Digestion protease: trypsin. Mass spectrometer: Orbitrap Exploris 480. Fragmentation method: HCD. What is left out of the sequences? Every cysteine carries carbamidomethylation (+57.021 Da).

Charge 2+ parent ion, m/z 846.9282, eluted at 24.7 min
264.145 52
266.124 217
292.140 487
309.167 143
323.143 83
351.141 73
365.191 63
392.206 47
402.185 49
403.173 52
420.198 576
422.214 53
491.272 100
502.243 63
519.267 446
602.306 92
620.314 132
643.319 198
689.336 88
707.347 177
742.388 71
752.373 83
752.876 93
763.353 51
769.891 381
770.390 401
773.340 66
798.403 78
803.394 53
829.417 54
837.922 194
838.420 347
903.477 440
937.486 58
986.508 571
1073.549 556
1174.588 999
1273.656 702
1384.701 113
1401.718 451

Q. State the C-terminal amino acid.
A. Arginine (R).

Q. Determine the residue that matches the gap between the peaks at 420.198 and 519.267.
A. It works out to 99.069, which fits valine (V) (residue mass 99.068).

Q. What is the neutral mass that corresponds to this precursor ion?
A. Neutral mass: 1691.842 Da; formula: (m/z − 1.00728) × 2.

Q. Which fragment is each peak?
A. 643.319: y5; 742.388: y6; 986.508: y8; 1073.549: y9; 1174.588: y10; 1273.656: y11; 1401.718: y12; 769.891: y13++; 798.403: y14++; 292.140: b3; 420.198: b4; 519.267: b5; 620.314: b6; 707.347: b7; 402.185: b4-H2O; 403.173: b4-NH3; 502.243: b5-NH3; 602.306: b6-H2O; 689.336: b7-H2O; 264.145: a3; 392.206: a4; 491.272: a5; 837.922: parent-H2O++; 838.420: parent-NH3++; 266.124: internal HQ; 323.143: internal GHQ; 365.191: internal HQV; 422.214: internal GHQV; 770.390: y13++ iso1

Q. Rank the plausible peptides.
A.
1) PGHQVTSPFVGTFYR - 99%

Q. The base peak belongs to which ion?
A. The ion observed at m/z 1174.588 is y10. It represents the last 10 residues (TSPFVGTFYR), charge 1+.

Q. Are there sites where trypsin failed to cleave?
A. The peptide contains none.

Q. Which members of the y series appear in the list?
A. y5, y6, y8, y9, y10, y11, y12, y13 and y14.